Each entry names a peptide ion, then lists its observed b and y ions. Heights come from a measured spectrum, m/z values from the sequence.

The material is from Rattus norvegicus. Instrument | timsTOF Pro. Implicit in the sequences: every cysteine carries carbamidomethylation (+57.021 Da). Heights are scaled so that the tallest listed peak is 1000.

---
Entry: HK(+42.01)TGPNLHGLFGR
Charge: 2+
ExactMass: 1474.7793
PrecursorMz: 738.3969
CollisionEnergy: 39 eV
mz_array: [232.140, 308.172, 379.209, 409.219, 466.241, 492.293, 549.314, 677.337, 686.373, 790.421, 799.457, 913.500, 927.480, 984.501, 1010.553, 1067.574, 1097.585, 1168.622, 1244.653, 1301.675, 1338.728]
intensity_array: [158, 1000, 209, 429, 298, 113, 509, 51, 695, 249, 202, 267, 111, 82, 164, 413, 118, 629, 47, 20, 158]
assignment: ["y2", "b2", "y3", "b3", "b4", "y4", "y5", "b6", "y6", "b7", "y7", "y8", "b8", "b9", "y9", "y10", "b10", "y11", "b11", "b12", "y12"]

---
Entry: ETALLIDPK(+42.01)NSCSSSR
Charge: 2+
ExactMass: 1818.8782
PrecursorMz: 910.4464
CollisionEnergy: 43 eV
mz_array: [231.098, 302.135, 349.183, 415.219, 436.215, 528.303, 596.246, 641.387, 683.278, 756.414, 797.321, 853.467, 967.426, 1023.572, 1064.479, 1137.615, 1179.506, 1292.590, 1405.674, 1518.758]
intensity_array: [527, 664, 595, 893, 443, 1000, 359, 740, 748, 855, 221, 267, 229, 321, 962, 336, 710, 168, 412, 275]
assignment: ["b2", "b3", "y3", "b4", "y4", "b5", "y5", "b6", "y6", "b7", "y7", "b8", "y8", "b9", "y9", "b10", "y10", "y11", "y12", "y13"]

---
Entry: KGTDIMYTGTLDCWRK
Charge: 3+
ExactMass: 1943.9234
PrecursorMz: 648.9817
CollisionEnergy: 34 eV
mz_array: [303.214, 325.166, 382.679, 402.198, 439.221, 455.721, 489.293, 489.745, 515.282, 518.256, 534.755, 568.779, 646.323, 648.811, 649.324, 650.311, 715.831, 764.351, 772.373, 809.386, 877.435, 880.411, 899.916, 908.921, 910.434, 967.455, 978.483, 1035.504, 1068.503, 1136.552, 1181.587, 1296.614, 1299.615, 1430.656]
intensity_array: [138, 204, 229, 113, 126, 181, 251, 361, 373, 268, 315, 148, 592, 167, 128, 250, 217, 1000, 322, 445, 225, 97, 128, 301, 101, 278, 109, 202, 186, 163, 126, 52, 19, 19]
assignment: ["y2", "y4++", "y5++", "b4", "y6++", "b8++", "y3", "y7++", "b5", "y8++", "b10++", "y9++", "b6", "b12++", "y4", "y10++", "y11++", "y5", "y12++", "b7", "y6", "y14++", "b15++", "y15++", "b8", "b9", "y7", "y8", "b10", "y9", "b11", "b12", "y10", "y11"]

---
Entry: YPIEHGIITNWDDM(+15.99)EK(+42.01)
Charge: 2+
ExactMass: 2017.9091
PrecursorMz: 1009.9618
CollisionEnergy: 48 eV
mz_array: [318.166, 465.201, 580.228, 695.255, 881.335, 923.499, 995.378, 1024.546, 1096.425, 1138.589, 1324.668, 1439.695, 1554.722]
intensity_array: [783, 1000, 550, 434, 271, 372, 465, 419, 372, 768, 186, 163, 388]
assignment: ["y2", "y3", "y4", "y5", "y6", "b8", "y7", "b9", "y8", "b10", "b11", "b12", "b13"]

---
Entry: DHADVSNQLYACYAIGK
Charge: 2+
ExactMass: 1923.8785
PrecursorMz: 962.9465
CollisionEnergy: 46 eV
mz_array: [253.093, 317.218, 324.130, 388.255, 439.157, 538.226, 551.319, 625.258, 711.349, 782.387, 867.359, 945.450, 980.443, 1058.534, 1143.506, 1186.593, 1214.544, 1300.635, 1374.574, 1387.667, 1537.638, 1601.763]
intensity_array: [514, 430, 1000, 627, 493, 394, 465, 465, 697, 211, 148, 521, 310, 542, 352, 394, 225, 437, 134, 246, 197, 70]
assignment: ["b2", "y3", "b3", "y4", "b4", "b5", "y5", "b6", "y6", "y7", "b8", "y8", "b9", "y9", "b10", "y10", "b11", "y11", "b12", "y12", "b13", "y14"]

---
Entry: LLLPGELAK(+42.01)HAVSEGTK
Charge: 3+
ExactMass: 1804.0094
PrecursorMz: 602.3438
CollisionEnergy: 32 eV
mz_array: [227.175, 248.160, 305.182, 340.259, 346.185, 414.714, 434.225, 437.312, 499.767, 521.257, 535.285, 591.828, 620.325, 623.376, 656.349, 684.859, 691.362, 733.386, 736.460, 789.928, 828.421, 846.470, 998.527, 1069.564, 1182.648, 1311.690, 1368.712, 1465.765]
intensity_array: [175, 36, 25, 138, 28, 74, 28, 4, 48, 131, 65, 83, 43, 26, 36, 159, 81, 1000, 16, 265, 119, 38, 49, 30, 35, 8, 13, 18]
assignment: ["b2", "y2", "y3", "b3", "y7++", "y8++", "y4", "b4", "y9++", "y5", "y10++", "y11++", "y6", "b6", "y12++", "y13++", "y7", "y14++", "b7", "y15++", "y8", "y16++", "y9", "y10", "y11", "y12", "y13", "y14"]

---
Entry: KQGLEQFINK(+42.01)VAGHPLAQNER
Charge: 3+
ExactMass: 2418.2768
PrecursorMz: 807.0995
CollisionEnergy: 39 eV
mz_array: [414.222, 418.204, 427.266, 472.764, 482.752, 511.262, 546.263, 546.781, 556.309, 596.315, 614.838, 617.300, 664.372, 681.368, 684.367, 699.891, 730.384, 738.389, 796.931, 827.437, 831.436, 868.466, 901.999, 932.495, 944.520, 964.496, 997.016, 1021.517, 1053.558, 1058.563, 1058.568, 1082.069, 1092.554, 1123.090, 1146.098, 1191.623, 1228.668, 1398.774, 1475.771]
intensity_array: [788, 362, 590, 409, 433, 756, 331, 638, 472, 725, 512, 866, 378, 968, 354, 1000, 268, 496, 606, 842, 394, 536, 599, 559, 71, 441, 740, 433, 527, 480, 504, 622, 465, 472, 496, 244, 543, 409, 402]
assignment: ["y7++", "y3", "b4", "b8++", "y8++", "y9++", "y4", "y10++", "b5", "y11++", "b10++", "y5", "b11++", "y12++", "b6", "b12++", "y6", "y13++", "b14++", "y7", "b7", "y15++", "b16++", "y16++", "b8", "y8", "y17++", "y9", "y18++", "b9", "b19++", "y19++", "y10", "b20++", "y20++", "y11", "b10", "b12", "y13"]

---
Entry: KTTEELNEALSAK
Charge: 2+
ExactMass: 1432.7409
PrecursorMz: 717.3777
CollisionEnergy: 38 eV
mz_array: [305.182, 460.240, 489.303, 589.283, 702.367, 732.389, 816.410, 845.473, 945.452, 974.515, 1016.490, 1103.558, 1129.573, 1204.606, 1287.643, 1305.653]
intensity_array: [244, 522, 700, 1000, 500, 344, 645, 400, 467, 378, 378, 256, 144, 100, 222, 844]
assignment: ["y3", "b4", "y5", "b5", "b6", "y7", "b7", "y8", "b8", "y9", "b9", "y10", "b10", "y11", "b12", "y12"]

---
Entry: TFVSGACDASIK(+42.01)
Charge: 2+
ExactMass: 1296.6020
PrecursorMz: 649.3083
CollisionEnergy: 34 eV
mz_array: [249.123, 302.207, 348.192, 389.239, 435.224, 460.277, 492.245, 563.282, 575.304, 723.313, 735.334, 806.371, 838.340, 863.393, 909.377, 950.425, 996.409, 1049.493, 1109.493]
intensity_array: [341, 1000, 390, 197, 179, 628, 197, 404, 229, 247, 448, 215, 260, 430, 135, 251, 318, 238, 233]
assignment: ["b2", "y2", "b3", "y3", "b4", "y4", "b5", "b6", "y5", "b7", "y6", "y7", "b8", "y8", "b9", "y9", "b10", "y10", "b11"]